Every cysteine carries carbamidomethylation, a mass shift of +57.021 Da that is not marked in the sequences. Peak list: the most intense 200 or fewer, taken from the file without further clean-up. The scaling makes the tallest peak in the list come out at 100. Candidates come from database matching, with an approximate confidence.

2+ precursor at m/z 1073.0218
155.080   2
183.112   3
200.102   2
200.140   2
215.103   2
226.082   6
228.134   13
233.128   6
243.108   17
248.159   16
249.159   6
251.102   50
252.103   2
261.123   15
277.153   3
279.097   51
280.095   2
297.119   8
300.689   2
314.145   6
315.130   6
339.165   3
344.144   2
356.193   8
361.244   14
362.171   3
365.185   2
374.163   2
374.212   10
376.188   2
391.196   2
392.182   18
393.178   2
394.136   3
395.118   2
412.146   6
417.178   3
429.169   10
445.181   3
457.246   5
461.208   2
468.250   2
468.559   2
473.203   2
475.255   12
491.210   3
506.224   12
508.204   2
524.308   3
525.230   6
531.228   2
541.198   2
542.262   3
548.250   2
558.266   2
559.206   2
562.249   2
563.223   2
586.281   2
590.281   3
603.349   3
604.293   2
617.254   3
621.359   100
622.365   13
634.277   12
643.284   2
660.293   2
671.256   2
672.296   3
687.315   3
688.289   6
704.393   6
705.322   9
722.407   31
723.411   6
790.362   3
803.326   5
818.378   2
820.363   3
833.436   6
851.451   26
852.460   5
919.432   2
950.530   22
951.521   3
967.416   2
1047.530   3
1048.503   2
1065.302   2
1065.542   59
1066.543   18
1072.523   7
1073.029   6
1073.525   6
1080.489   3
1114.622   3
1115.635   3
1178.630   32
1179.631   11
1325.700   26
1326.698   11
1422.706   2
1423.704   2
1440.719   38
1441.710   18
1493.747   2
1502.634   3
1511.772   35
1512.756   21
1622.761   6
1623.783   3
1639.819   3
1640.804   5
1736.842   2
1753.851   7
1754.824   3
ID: DYLNQADFIDVETPYLTK, probability 99%
Molecular formula: C98H145N21O33; Calculated monoisotopic mass: 2144.0314 Da; Intensity explained: 81%; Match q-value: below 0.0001; Protein: Aspartate--tRNA(Asp/Asn) ligase (aspS1, Q8DSG3); Location: 151-168; Protein's organism: Streptococcus mutans; Observed mass: 2144.029 Da; Residues the ladder does not order: D1-Y2, T17-K18
Ion assignments: 200.102 (internal QA); 200.140 (internal LN-CO); 215.103 (internal DV); 228.134 (internal LN); 233.128 (internal PY-CO); 243.108 (internal NQ); 248.159 (y2); 249.159 (internal YL-CO); 251.102 (a2); 252.103 (a2 isotope); 261.123 (internal PY); 277.153 (internal YL); 279.097 (b2); 314.145 (internal NQA); 315.130 (internal QAD); 344.144 (internal DVE); 356.193 (internal LNQ); 361.244 (y3); 362.171 (internal TPY); 376.188 (internal DFI); 391.196 (internal YLN); 392.182 (b3); 475.255 (internal FIDV); 491.210 (internal DFID); 506.224 (b4); 524.308 (y4); 603.349 (y5-H2O); 617.254 (b5-NH3); 621.359 (y5); 622.365 (y5 isotope); 634.277 (b5); 687.315 (b6-H2O); 688.289 (b6-NH3); 704.393 (y6-H2O); 705.322 (b6); 722.407 (y6); 723.411 (y6 isotope); 803.326 (b7-NH3); 833.436 (y7-H2O); 851.451 (y7); 852.460 (y7 isotope); 950.530 (y8); 967.416 (b8); 1047.530 (y9-H2O); 1065.542 (y9); 1066.543 (y9 isotope); 1073.029 (p++); 1073.525 (p++ isotope); 1080.489 (b9); 1178.630 (y10); 1179.631 (y10 isotope); 1325.700 (y11); 1326.698 (y11 isotope); 1422.706 (y12-H2O); 1423.704 (y12-H2O isotope); 1440.719 (y12); 1441.710 (y12 isotope); 1493.747 (y13-H2O); 1511.772 (y13); 1639.819 (y14); 1736.842 (y15-NH3); 1753.851 (y15)

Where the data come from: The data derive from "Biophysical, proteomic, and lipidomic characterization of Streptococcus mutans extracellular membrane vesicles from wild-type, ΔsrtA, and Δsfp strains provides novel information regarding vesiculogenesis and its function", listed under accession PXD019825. The sample derives from Streptococcus mutans serotype C. Sample details: material: cytoplasmic membrane; medium: Terleckyj defined medium; genotype: srtA deletion. enzyme=trypsin. Recorded on Q Exactive HF.